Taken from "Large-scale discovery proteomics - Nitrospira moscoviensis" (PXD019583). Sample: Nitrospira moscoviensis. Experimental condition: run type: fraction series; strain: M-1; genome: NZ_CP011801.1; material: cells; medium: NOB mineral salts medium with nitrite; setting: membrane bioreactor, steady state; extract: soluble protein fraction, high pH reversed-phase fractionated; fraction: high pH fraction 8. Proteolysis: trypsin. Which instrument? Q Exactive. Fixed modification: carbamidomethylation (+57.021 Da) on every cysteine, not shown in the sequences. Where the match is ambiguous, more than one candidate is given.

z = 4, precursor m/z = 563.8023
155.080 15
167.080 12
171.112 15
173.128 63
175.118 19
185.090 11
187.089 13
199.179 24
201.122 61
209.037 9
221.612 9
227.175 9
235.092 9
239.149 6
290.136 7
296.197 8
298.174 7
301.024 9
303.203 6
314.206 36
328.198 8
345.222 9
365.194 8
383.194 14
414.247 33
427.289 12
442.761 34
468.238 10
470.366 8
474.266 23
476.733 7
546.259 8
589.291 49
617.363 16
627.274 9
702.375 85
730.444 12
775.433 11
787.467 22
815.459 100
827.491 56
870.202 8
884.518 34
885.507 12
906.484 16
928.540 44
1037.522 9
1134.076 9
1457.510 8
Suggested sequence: MMNIHPSLLPSFPGLDVQKK (good, 90%)
PTMs: none | Calculated monoisotopic mass: 2251.1857 Da | Precursor error: -2.5 ppm | Cleavages seen: 6 of 19 | Source protein: Phosphoribosylglycinamide formyltransferase (purN, A0A0K2G999) | Residues the ladder does not order: M1-H5, P6-L9, P10-F12, D16-K20
Labelled peaks:
y5 617.363
y6 730.444
y7 787.467
y8 884.518
y8(2+) 442.761
b5 627.274
b9 1037.522
a2 235.092